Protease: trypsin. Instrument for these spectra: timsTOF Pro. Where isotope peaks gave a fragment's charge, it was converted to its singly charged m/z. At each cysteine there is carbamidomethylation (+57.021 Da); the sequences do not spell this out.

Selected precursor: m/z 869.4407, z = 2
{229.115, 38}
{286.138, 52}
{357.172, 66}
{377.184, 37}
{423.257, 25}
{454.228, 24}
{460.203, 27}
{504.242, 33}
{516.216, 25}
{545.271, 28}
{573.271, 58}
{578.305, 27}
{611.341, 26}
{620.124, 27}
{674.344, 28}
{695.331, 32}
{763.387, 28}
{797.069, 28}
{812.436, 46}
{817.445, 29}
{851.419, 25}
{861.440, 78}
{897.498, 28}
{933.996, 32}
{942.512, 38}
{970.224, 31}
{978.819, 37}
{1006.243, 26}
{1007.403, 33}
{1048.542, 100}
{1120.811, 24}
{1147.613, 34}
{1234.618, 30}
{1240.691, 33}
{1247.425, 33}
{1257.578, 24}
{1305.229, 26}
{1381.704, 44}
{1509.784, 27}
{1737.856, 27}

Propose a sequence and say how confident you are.
VEGAFSVYSDFLLYK (99%)

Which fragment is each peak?
  1048.542 y8
  357.172 b4
  573.271 b6-H2O
  286.138 b3
  1381.704 y11
  229.115 b2
  1147.613 y9
  504.242 b5
  1234.618 y10
  1509.784 y13
  1737.856 precursor
  423.257 y3

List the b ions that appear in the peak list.
b2, b3, b4 and b5.

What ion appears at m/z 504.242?
The ion observed at m/z 504.242 is b5. It represents the first 5 residues (VEGAF), charge 1+.

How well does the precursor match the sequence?
Using the theoretical m/z of 869.4403, one obtains an error of +0.4 ppm.

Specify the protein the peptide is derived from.
Cathepsin B (CTSB, P07858), residues 249 to 263.